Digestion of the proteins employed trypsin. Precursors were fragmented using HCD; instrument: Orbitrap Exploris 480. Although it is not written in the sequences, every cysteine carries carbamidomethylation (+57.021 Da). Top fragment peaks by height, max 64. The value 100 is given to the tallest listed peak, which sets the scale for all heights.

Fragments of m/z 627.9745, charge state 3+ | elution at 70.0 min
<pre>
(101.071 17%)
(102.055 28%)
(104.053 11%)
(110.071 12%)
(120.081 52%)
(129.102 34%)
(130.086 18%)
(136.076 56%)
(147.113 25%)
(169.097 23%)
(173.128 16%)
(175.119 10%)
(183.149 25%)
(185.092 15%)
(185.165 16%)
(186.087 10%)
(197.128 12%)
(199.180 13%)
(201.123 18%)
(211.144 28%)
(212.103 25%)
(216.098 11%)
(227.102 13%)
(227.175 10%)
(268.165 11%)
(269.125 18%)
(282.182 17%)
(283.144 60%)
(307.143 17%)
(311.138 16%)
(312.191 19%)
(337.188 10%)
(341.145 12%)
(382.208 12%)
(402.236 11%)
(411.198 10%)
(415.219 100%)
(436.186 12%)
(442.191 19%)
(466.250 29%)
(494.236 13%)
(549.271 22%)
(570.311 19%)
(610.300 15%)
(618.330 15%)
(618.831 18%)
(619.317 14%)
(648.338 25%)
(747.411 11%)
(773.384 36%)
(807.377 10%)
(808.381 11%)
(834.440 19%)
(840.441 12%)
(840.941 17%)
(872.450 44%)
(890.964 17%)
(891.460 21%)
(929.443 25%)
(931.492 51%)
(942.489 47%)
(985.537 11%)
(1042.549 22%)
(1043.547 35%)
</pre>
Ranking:
  FYPANQTEPSVVLECK, 0.99
Modified residues: only the fixed ones; Calculated mass: 1880.8979 Da; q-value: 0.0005; Observed mass: 1880.902 Da; Stretches of unproven order: F1-Y2, P3-E8
Annotated peaks:
<pre>
(101.071 17%) imm. Q
(102.055 28%) imm. E
(104.053 11%) ?
(110.071 12%) ?
(120.081 52%) imm. F
(129.102 34%) y1-H2O
(130.086 18%) y1-NH3
(136.076 56%) imm. Y
(147.113 25%) y1
(169.097 23%) ?
(173.128 16%) ?
(175.119 10%) ?
(183.149 25%) ?
(185.092 15%) ?
(185.165 16%) ?
(186.087 10%) ?
(197.128 12%) ?
(199.180 13%) ?
(201.123 18%) ?
(211.144 28%) ?
(212.103 25%) ?
(216.098 11%) ?
(227.102 13%) ?
(227.175 10%) ?
(268.165 11%) ?
(269.125 18%) ?
(282.182 17%) ?
(283.144 60%) a2
(307.143 17%) y2
(311.138 16%) b2
(312.191 19%) ?
(337.188 10%) ?
(341.145 12%) ?
(382.208 12%) ?
(402.236 11%) ?
(411.198 10%) int. PANQ
(415.219 100%) ?
(436.186 12%) y3
(442.191 19%) ?
(466.250 29%) y8^2+
(494.236 13%) ?
(549.271 22%) y4
(570.311 19%) ?
(610.300 15%) ?
(618.330 15%) ?
(618.831 18%) ?
(619.317 14%) ?
(648.338 25%) y5
(747.411 11%) y6
(773.384 36%) ?
(807.377 10%) ?
(808.381 11%) ?
(834.440 19%) y7
(840.441 12%) ?
(840.941 17%) ?
(872.450 44%) ?
(890.964 17%) ?
(891.460 21%) ?
(929.443 25%) ?
(931.492 51%) y8
(942.489 47%) ?
(985.537 11%) ?
(1042.549 22%) ?
(1043.547 35%) ?
</pre>
Looks chimeric with: NPGIVSAFSYAK (2+, m/z 627.33): 212.10 (b2); 269.13 (b3); 382.21 (b4); 773.38 (y7); 872.45 (y8); 985.54 (y9)